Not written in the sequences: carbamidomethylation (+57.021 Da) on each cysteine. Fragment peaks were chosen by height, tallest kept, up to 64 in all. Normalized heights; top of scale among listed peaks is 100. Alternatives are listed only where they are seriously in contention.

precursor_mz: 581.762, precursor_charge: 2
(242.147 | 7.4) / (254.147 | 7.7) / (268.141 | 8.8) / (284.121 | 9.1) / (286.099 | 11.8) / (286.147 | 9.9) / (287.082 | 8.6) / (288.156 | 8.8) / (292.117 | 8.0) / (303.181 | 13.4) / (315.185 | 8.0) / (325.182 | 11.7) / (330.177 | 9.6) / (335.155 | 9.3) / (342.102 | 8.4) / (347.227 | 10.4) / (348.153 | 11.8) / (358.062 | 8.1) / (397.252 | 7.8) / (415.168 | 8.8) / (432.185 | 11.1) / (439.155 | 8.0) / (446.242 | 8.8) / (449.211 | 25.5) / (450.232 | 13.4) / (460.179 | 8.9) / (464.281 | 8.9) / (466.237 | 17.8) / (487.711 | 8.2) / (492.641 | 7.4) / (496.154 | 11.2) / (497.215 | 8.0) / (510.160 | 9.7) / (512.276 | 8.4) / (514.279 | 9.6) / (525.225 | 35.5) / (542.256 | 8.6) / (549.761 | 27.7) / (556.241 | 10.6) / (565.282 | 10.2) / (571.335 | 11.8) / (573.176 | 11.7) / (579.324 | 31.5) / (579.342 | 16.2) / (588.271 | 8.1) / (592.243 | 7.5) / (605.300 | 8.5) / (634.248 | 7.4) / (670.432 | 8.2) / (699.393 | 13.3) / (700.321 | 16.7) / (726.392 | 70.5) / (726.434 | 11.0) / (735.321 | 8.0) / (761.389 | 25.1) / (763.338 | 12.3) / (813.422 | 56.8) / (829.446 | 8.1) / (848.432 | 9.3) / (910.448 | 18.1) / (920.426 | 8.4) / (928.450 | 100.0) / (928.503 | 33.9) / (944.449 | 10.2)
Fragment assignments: 928.450 = y7 | 726.392 = y5 | 813.422 = y6 | 579.324 = y4 | 549.761 = p-CH4SO^2+ | 449.211 = y3-NH3 | 910.448 = y7-H2O | 466.237 = y3 | 303.181 = y2 | 286.147 = y2-NH3
Possible peptides: {"SM(+15.99)DSFLYQR": 0.99}
Molecular formula: C50H75N13O17S
Theoretical neutral mass: 1161.5125 Da
Intensity explained: 39%
Order taken from the database: S1-M2, Q8-R9

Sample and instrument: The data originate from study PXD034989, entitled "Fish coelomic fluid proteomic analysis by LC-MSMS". The proteins were cleaved with trypsin. Measurements were performed with timsTOF Pro as the instrument.